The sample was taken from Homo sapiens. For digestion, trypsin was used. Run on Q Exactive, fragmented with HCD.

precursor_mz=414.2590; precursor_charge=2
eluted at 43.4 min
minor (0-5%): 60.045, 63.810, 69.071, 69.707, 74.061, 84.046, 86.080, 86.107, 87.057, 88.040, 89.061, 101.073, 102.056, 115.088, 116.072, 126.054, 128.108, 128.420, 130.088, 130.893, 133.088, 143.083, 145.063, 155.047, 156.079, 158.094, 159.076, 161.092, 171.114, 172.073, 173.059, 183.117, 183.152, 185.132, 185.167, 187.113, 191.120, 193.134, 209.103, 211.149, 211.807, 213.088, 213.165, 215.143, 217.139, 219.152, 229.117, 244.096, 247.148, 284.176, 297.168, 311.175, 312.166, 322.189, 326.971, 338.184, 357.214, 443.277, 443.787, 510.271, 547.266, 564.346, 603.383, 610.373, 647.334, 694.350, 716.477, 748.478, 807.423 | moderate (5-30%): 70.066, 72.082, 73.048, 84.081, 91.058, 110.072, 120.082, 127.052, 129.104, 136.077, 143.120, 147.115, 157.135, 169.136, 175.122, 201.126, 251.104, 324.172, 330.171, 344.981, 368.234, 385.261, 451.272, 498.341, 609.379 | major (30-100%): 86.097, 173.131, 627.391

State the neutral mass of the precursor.
826.503 Da. Working: subtract the proton mass 1.00728 from the m/z, then multiply by 2.

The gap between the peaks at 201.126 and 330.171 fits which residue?
The step is 129.045; glutamate (E) has residue mass 129.043 and matches it.

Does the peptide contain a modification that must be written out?
Negative.

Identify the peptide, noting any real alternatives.
SIEIPLR
Match probability: 85%
Runners-up: other [15%]

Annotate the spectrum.
175.122 y1 | 385.261 y3 | 498.341 y4 | 627.391 y5 | 201.126 b2 | 330.171 b3 | 158.094 y1-NH3 | 368.234 y3-NH3 | 609.379 y5-H2O | 183.117 b2-H2O | 60.045 a1 | 173.131 a2 | 183.152 int IP-CO | 211.149 int IP | 70.066 Imm-P | 84.046 Imm-E-H2O | 86.097 Imm-L/I | 102.056 Imm-E

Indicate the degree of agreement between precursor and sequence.
The calculated m/z equals 414.2529; accordingly, the error equals +14.7 ppm.

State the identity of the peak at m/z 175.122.
Identity of m/z 175.122: y1 - the last residue (R), charge 1+.

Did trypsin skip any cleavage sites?
Count: 0.

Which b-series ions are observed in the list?
b2 and b3.